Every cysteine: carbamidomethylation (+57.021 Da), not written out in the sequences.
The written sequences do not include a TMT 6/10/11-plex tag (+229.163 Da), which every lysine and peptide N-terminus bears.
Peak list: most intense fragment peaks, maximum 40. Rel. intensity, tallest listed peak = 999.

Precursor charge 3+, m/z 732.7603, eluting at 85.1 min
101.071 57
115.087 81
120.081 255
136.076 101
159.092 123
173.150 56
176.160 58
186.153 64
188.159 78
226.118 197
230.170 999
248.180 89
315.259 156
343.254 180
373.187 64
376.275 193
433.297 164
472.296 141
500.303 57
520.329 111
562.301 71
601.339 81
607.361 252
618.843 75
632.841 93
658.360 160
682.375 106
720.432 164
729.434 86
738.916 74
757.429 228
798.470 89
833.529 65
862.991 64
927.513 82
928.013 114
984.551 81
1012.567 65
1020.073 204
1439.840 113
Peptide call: none found

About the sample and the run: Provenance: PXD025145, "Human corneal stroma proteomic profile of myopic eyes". This one is from Homo sapiens. Cross-sectional case-control study comparing the corneal stroma proteome of eyes with low versus high myopia, using lenticules removed during small incision lenticule extraction surgery. Nine eyes per group were pooled into three mixtures per group, labelled with TMT and analysed together in one multiplex split into fractions; key proteins were validated by PRM. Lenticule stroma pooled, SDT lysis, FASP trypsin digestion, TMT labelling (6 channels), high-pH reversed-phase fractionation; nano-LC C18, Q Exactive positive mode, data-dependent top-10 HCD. Experimental condition: run type: fraction series; material: corneal stroma tissue (surgical lenticule); clinical group: myopia; tmt channels: low myopia (3 pools) and high myopia (3 pools); fraction: fraction 14. The digest was prepared with trypsin. Instrument = Q Exactive; fragmentation = HCD.